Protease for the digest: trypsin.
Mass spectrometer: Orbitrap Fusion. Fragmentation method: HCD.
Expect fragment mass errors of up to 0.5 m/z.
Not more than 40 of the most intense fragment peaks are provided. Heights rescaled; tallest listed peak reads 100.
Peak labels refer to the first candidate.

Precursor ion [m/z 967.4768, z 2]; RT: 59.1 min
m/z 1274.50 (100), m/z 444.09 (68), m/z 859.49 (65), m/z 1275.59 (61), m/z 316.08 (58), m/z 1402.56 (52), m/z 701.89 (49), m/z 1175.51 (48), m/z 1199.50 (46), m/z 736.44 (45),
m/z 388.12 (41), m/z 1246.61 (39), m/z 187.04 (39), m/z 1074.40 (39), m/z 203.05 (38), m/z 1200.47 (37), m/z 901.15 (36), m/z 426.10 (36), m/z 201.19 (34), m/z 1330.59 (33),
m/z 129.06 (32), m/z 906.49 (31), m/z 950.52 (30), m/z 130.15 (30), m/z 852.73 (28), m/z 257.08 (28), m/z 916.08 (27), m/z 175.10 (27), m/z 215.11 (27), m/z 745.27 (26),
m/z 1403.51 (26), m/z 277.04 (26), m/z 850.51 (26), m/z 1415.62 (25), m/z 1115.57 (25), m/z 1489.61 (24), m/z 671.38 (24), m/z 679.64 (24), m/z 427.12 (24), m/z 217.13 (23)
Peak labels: 217.13 = y2+ +VV | 1115.57 = y10+ | 679.64 = y12++ +NE | 1415.62 = y13+ +G | 203.05 = b2+ +MA | 388.12 = b4+ +GQ | 1074.40 = b10+ | 1175.51 = b11+ +T | 1274.50 = b12+ +V | 1402.56 = b13+ +Q | 701.89 = b13++ | 1489.61 = b14+ +S | 745.27 = b14++ | 859.49 = b16++ +LD | 850.51 = b16-H2O++ | 175.10 = a2+ | 1275.59 = b12+ iso1 | 1403.51 = b13+ iso1
Hits:
1. MAGQMGNERVTVQSLDVV [0.99]
Chemical formula: C79H136N24O28S2
Monoisotopic mass: 1932.9397 Da
Error: -0.4 ppm
Matched intensity: 48%
Bond coverage: 11 of 17
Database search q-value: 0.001
Measured neutral mass: 1932.939 Da
Order not shown by the fragments: M1-A2, G3-Q4, N7-E8, R9-V10, L15-D16